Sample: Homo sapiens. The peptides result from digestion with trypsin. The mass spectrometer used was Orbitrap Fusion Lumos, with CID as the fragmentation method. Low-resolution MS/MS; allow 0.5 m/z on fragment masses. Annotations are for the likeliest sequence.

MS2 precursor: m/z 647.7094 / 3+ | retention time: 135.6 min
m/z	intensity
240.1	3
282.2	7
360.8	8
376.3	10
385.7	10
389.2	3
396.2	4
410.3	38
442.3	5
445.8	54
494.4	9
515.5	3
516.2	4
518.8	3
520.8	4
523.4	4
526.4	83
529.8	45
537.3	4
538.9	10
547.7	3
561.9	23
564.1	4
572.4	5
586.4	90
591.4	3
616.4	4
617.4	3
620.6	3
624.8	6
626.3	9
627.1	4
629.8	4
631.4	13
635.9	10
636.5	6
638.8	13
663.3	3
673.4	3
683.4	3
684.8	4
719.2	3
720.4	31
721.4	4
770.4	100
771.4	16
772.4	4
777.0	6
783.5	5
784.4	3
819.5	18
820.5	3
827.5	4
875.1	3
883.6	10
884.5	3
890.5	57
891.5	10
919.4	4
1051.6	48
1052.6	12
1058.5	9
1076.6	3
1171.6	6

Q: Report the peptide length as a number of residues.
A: 18 residues long.

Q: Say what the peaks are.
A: b6++ 360.8; y7++ 385.7; y3+ 389.2; b7++ 410.3; y8++ 442.3; b8++ 445.8; b9++ 494.4; b4+ 516.2; b10-H2O++ 520.8; y10++ 526.4; b10++ 529.8; y11++ 561.9; b11++ 586.4; y5+ 616.4; b12-H2O++ or b12-NH3++ 626.3; b5+ 663.3; y6+ 673.4; b6+ 720.4; b6+ isotope 721.4; y7+ 770.4; y7+ isotope 771.4; b15++ 777.0; b7+ 819.5; b7+ isotope 820.5; b16++ 827.5; b17-H2O++ 875.1; y8+ 883.6; y8+ isotope 884.5; b8+ 890.5; b8+ isotope 891.5; y10+ 1051.6; y10+ isotope 1052.6; b10+ 1058.5; b11+ 1171.6

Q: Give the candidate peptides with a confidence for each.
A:
#1 [TMT6plex]-SGAAFGVAPALPGQVTIR [very high]